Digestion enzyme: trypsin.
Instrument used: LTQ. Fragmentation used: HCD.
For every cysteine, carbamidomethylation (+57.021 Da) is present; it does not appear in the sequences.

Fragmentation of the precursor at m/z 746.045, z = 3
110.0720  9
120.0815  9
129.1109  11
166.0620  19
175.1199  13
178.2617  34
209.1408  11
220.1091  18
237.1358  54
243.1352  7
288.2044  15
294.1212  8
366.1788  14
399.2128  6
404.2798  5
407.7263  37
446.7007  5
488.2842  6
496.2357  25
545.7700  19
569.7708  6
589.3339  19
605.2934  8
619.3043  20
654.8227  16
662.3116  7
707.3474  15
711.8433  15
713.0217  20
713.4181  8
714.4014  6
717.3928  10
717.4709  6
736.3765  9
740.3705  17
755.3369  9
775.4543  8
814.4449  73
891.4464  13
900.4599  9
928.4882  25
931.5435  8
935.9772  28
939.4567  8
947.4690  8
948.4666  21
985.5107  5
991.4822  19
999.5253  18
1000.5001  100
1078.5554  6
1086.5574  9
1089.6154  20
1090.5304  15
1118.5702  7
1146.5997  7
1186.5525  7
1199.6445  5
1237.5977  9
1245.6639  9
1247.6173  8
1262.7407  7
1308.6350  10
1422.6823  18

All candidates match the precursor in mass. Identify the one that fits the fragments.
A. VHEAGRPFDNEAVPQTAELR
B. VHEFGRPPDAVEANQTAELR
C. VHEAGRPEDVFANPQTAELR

Answer: C (VHEAGRPEDVFANPQTAELR).

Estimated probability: 99%
Peak identities:
1000.5001  y18^2
814.4449  y7
237.1358  b2
407.7263  y7^2
935.9772  y17^2
496.2357  b9^2
928.4882  y8
713.0217  y19^3
619.3043  b11^2
589.3339  y5
545.7700  b10^2
999.5253  y9
1422.6823  b13
740.3705  precursor-17^3
654.8227  b12^2
288.2044  y2
711.8433  b13^2
1090.5304  b10
366.1788  b3
175.1199  y1
891.4464  y16-18^2
209.1408  a2
1308.6350  b12
717.3928  y6
120.0815  immonium F
900.4599  y16^2
110.0720  immonium H
1237.5977  b11
1245.6639  y11
243.1352  int. EL
1146.5997  y10
1118.5702  precursor^2
399.2128  y7-17^2
488.2842  y4